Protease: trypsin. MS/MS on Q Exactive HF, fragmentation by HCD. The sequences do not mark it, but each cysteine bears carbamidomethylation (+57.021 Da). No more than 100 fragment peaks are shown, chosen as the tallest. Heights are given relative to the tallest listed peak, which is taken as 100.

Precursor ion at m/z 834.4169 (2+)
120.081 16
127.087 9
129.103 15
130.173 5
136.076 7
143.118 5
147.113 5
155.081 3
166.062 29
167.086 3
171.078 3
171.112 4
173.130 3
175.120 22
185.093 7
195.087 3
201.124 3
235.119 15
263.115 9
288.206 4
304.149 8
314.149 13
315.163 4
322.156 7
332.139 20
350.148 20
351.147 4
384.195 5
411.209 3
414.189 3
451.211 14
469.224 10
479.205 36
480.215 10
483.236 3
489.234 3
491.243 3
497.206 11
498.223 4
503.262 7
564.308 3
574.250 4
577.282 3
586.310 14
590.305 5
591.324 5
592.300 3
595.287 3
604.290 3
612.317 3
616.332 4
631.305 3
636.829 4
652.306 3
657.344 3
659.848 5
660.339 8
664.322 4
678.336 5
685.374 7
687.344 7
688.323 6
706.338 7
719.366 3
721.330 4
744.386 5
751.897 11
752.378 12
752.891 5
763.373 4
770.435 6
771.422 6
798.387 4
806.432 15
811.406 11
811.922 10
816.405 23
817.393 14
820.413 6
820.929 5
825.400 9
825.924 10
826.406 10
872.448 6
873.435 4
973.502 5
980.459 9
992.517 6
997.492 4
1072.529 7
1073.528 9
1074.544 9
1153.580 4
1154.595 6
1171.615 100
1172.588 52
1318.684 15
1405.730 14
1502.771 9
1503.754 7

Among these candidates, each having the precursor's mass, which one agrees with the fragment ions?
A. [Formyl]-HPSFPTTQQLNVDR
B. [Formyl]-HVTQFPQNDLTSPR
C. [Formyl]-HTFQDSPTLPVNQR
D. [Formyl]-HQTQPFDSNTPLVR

Option A: [Formyl]-HPSFPTTQQLNVDR.

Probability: 90%
Fragment matches: imm(F) 120.08 | b(1) 166.06 | y(1) 175.12 | PS internal 185.09 | a(2) 235.12 | b(2) 263.12 | a(3) 322.16 | b(3)-H2O 332.14 | b(3) 350.15 | a(4) 469.22 | b(4)-H2O 479.21 | b(4) 497.21 | y(4) 503.26 | y(10)++ 586.31 | y(5) 616.33 | b(11)-H2O++ 631.31 | y(11)++ 659.85 | y(6) 744.39 | y(13)++ 751.90 | p-H2O++ 825.40 | y(7) 872.45 | y(8) 973.50 | y(9) 1074.54 | y(10)-H2O 1153.58 | y(10)-NH3 1154.60 | y(10) 1171.62 | y(11) 1318.68 | y(12) 1405.73 | y(13) 1502.77